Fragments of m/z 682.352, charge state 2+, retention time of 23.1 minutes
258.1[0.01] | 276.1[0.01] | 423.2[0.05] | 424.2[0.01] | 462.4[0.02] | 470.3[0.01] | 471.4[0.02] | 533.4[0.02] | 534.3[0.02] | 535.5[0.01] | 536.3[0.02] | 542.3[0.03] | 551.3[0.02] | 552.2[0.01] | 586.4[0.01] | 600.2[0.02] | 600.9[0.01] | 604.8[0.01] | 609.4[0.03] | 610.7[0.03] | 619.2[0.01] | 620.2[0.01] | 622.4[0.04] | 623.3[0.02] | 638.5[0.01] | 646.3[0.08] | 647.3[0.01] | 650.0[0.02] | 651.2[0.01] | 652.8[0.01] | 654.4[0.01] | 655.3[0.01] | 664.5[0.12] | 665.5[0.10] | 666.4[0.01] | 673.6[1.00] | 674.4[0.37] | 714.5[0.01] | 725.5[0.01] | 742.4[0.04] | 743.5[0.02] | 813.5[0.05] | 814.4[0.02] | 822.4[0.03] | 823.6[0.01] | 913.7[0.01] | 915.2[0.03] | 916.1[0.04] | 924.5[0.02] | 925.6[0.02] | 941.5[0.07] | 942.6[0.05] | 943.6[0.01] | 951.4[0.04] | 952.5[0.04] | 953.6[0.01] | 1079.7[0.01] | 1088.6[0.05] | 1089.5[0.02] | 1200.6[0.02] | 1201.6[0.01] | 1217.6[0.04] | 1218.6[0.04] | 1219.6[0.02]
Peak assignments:
423.2 → y3
551.3 → y4
622.4 → y5
822.4 → y7
951.4 → y8
542.3 → b4
742.4 → b6
813.5 → b7
941.5 → b8
471.4 → b8++
1088.6 → b9
924.5 → b8-NH3
673.6 → p-H2O++
424.2 → y3 M+1
623.3 → y5 M+1
743.5 → b6 M+1
814.4 → b7 M+1
942.6 → b8 M+1
1089.5 → b9 M+1
What it could be:
1. QRQESIAQFEK (firm, 99%)
Modifications: none
Monoisotopic mass: 1362.6892 Da
Explained intensity: 54%
Bonds covered: 6 of 10
Order not fixed by the main ion series: Q1-Q3, S5-I6, E10-K11

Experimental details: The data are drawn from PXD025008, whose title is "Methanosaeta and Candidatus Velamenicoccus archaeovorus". Sample details: run type: fraction series; organism: Methanosaeta and Candidatus Velamenicoccus archaeovorus (enrichment culture); material: cells; medium: methanogenic medium with limonene as carbon source; fraction: gel slice 10. The protease used was trypsin. Recorded with CID fragmentation (instrument: LTQ Orbitrap Velos). The fragment scans are low resolution (about ±0.5 m/z).